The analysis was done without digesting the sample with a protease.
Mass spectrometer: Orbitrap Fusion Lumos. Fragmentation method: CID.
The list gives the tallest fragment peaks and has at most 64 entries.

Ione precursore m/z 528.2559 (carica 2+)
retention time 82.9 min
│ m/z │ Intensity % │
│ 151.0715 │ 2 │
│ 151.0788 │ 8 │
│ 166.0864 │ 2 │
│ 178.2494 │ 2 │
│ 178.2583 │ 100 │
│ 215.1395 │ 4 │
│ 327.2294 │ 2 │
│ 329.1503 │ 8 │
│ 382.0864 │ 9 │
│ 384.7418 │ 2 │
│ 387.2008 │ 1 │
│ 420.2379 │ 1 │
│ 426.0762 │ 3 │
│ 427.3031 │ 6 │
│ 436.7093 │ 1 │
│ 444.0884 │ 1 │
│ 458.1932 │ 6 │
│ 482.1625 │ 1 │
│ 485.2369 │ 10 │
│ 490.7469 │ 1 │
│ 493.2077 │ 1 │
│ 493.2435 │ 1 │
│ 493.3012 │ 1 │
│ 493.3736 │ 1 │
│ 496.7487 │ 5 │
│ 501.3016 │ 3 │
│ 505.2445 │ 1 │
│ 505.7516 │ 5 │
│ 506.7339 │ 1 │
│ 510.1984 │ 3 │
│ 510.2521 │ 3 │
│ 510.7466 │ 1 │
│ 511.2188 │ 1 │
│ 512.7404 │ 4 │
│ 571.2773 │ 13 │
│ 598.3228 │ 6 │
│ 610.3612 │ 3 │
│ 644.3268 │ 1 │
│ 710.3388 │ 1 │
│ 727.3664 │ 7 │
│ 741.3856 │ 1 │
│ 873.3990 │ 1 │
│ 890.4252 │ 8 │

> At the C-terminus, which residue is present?
Residue: phenylalanine (F).

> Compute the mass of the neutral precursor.
1054.497 Da, which is the difference m/z − 1.00728 multiplied by 2.

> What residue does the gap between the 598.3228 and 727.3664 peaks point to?
The residue matching the gap of 129.0436 is glutamate (E), residue mass 129.0426.

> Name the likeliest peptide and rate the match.
NEAGLLEYF (prob. 99%)

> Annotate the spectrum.
166.0864: y1
329.1503: y2
458.1932: y3
485.2369: b5
571.2773: y4
598.3228: b6
710.3388: b7-NH3
727.3664: b7
741.3856: y6
873.3990: b8-NH3
890.4252: b8

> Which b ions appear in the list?
b5, b6, b7 and b8.

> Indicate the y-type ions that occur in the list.
y1, y2, y3, y4 and y6.